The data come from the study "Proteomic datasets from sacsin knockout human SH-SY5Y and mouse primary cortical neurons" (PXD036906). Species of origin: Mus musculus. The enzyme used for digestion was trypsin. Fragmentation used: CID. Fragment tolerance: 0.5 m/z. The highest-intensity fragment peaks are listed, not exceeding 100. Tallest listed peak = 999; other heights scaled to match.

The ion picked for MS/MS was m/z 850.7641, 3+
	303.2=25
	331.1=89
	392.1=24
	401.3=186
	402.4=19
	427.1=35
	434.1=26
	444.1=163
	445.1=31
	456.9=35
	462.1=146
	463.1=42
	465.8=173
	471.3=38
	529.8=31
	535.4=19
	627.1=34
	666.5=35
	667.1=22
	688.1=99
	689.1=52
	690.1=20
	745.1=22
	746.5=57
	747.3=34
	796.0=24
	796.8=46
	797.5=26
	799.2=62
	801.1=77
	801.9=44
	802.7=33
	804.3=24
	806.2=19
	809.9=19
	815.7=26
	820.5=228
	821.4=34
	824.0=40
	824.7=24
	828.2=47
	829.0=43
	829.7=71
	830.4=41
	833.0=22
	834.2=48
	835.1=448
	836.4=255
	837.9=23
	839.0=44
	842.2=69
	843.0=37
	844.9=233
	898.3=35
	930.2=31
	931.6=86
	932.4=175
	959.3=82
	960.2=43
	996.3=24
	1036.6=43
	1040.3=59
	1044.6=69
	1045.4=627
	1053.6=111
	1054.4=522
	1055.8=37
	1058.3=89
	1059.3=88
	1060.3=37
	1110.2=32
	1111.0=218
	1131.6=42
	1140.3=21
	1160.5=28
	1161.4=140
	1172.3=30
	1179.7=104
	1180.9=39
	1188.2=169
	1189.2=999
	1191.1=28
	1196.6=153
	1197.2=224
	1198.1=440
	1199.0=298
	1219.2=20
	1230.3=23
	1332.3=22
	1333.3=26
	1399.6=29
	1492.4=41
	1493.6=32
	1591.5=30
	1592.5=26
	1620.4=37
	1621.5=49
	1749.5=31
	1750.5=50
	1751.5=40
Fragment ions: 444.1 is y4 | 401.3 is y5++ +K[TMT6plex] | 465.8 is y6++ +E | 1492.4 is y10 | 1591.5 is y11 +V | 932.4 is y14++ +GTI | 996.3 is y15++ +E | 1045.4 is y16++ +P | 1111.0 is y17++ +M | 331.1 is b1 +[TMT6plex]-T | 462.1 is b2 +M | 688.1 is b4 +PE | 745.1 is b5 +G | 959.3 is b7 +TI | 1058.3 is b8 +V | 1749.5 is b13 | 1054.4 is b14++ +K[TMT6plex] | 1188.2 is b17++ +PGD | 828.2 is b6-H2O | 1040.3 is b8-H2O | 434.1 is a2 | 844.9 is p-H2O+++ | 445.1 is y4 M+1 | 463.1 is b2 M+1 | 689.1 is b4 M+1 | 960.2 is b7 M+1 | 1493.6 is y10 M+1 | 1592.5 is y11 M+1
Peptide candidates:
  [TMT6plex]-TMPEGTIVC[Carbamidomethyl]C[Carbamidomethyl]LEEK[TMT6plex]PGDR 0.99
Chemical formula: C101[13C]8H182N26[15N]2O35S3
Mass error: +0.4 ppm
Bond coverage: 11 of 17
Termini: one end was not made by the enzyme